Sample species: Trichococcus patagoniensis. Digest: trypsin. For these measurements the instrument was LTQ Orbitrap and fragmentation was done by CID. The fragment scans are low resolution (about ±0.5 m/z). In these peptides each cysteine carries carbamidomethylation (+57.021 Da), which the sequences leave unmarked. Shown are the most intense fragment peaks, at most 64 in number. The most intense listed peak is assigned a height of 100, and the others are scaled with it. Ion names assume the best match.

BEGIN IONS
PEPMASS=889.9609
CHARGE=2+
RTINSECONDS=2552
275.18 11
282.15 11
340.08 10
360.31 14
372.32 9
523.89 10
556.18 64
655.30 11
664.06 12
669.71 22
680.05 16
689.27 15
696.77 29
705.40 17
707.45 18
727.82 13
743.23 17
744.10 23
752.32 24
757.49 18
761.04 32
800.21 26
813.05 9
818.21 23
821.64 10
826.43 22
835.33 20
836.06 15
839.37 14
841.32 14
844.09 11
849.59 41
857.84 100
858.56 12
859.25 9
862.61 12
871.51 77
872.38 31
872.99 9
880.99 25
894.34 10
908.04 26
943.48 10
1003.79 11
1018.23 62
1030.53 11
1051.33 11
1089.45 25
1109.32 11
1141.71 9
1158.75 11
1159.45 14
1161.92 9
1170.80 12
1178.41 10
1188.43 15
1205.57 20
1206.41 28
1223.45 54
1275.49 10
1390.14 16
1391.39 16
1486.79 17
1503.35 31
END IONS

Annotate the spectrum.
y2 at 275.18 | y5 at 556.18 | y7 at 800.21 | y8 at 871.51 | y9 at 1018.23 | y10 at 1089.45 | y11 at 1275.49 | y14 at 1503.35 | y14++ at 752.32 | b7 at 761.04 | b8 at 908.04 | b11 at 1223.45 | b13 at 1391.39 | b7-H2O at 743.23 | b7-NH3 at 744.10 | b11-NH3 at 1206.41 | precursor-H2O++ at 880.99 | y8 isotope at 872.38

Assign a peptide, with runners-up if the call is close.
M[Oxidation]QNGGWAFAMIPAIKK (99%)

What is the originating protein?
PTS system IID component (Man family) (C8U37_10883, A0A2T5IL09), residues 36 to 51.

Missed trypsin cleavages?
1, after K15.

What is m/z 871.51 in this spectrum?
That peak, m/z 871.51, is y8: the last 8 residues (AMIPAIKK), charge 1+.